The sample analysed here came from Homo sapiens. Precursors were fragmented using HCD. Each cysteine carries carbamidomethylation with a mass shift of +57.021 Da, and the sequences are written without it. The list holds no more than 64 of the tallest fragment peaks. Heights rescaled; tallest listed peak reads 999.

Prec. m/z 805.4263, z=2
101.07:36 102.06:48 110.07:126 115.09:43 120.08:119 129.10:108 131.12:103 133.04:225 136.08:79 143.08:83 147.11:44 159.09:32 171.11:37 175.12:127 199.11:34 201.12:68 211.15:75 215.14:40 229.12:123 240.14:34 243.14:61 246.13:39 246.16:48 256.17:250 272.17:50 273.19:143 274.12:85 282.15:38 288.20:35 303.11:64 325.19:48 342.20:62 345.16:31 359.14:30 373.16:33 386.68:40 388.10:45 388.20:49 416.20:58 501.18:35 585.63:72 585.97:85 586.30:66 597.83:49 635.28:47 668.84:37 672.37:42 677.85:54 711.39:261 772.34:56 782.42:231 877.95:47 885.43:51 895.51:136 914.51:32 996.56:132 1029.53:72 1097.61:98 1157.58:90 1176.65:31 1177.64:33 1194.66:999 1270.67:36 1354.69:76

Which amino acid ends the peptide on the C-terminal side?
R = arginine.

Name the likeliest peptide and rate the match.
AALCPTTLAPYYLR (confidence 0.99)

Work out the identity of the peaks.
ion	m/z
y1	175.12
y2	288.20
y5	711.39
y6	782.42
y7	895.51
y8	996.56
y9	1097.61
y10	1194.66
y10++	597.83
y11	1354.69
y11++	677.85
b2	143.08
b3	256.17
b4	416.20
y10-H2O	1176.65
y11-H2O++	668.84
a2	115.09
a4	388.20
int. PT-CO	171.11
int. PT	199.11
int. TL	215.14
int. LC-CO	246.13
int. LC	274.12
int. ALC	345.16
int. CPT	359.14
imm(C(cam))	133.04
imm(Y)	136.08
y10-H2O 13C	1177.64

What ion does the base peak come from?
The peak at m/z 1194.66 is assigned to y10, which represents the last 10 residues (PTTLAPYYLR), charge 1+.

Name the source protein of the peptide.
Heat shock protein beta-6 (HSPB6, O14558), residues 43 to 56.

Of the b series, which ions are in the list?
b2, b3 and b4.

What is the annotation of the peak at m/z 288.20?
m/z 288.20, ion y2, the last 2 residues (LR), charge 1+.